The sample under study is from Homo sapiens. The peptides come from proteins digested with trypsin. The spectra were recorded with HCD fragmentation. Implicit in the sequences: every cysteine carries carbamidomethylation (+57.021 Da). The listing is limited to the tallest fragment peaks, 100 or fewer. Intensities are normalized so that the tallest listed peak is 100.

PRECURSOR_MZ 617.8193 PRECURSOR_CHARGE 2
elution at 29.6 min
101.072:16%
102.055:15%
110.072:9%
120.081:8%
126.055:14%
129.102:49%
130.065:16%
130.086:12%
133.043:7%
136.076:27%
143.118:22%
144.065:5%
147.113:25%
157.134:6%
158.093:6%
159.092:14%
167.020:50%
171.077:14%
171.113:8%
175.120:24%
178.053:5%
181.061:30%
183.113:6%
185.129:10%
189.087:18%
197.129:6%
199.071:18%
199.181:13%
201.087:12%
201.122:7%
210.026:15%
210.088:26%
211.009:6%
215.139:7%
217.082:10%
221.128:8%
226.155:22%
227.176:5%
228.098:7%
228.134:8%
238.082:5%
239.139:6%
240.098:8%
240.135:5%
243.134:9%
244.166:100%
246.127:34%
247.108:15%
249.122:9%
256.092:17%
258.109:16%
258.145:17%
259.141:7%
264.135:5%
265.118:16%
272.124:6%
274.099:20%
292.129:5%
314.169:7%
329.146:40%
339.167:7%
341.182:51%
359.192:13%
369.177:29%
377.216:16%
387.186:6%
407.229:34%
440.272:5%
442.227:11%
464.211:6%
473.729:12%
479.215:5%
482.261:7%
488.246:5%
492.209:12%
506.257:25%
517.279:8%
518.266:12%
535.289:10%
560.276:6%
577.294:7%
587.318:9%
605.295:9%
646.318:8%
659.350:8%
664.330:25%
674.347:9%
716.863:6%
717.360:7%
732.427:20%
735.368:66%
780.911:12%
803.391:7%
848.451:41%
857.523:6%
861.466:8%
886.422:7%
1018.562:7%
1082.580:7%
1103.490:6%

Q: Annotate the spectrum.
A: [(147.113, "y1"), (244.166, "y2"), (407.229, "y3"), (535.289, "y4"), (664.330, "y5"), (735.368, "y6"), (848.451, "y7"), (1018.562, "y9"), (217.082, "b2"), (387.186, "b4"), (129.102, "y1-H2O"), (130.086, "y1-NH3"), (226.155, "y2-H2O"), (517.279, "y4-H2O"), (518.266, "y4-NH3"), (646.318, "y5-H2O"), (717.360, "y6-H2O"), (199.071, "b2-H2O"), (256.092, "b3-H2O"), (369.177, "b4-H2O"), (482.261, "b5-H2O"), (102.055, "a1"), (189.087, "a2"), (359.192, "a4"), (240.135, "SGL-H2O internal"), (258.145, "SGL internal"), (314.169, "LAE internal"), (329.146, "AEQ internal"), (442.227, "LAEQ internal"), (492.209, "AEQY internal"), (101.072, "immonium Q"), (136.076, "immonium Y")]

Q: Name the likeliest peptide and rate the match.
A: ESGLLAEQYPK - 0.99

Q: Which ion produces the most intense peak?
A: The identity of the m/z 244.166 peak is y2: the last 2 residues (PK), charge 1+.

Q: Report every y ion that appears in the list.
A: y1, y2, y3, y4, y5, y6, y7 and y9.

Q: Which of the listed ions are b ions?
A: b2 and b4.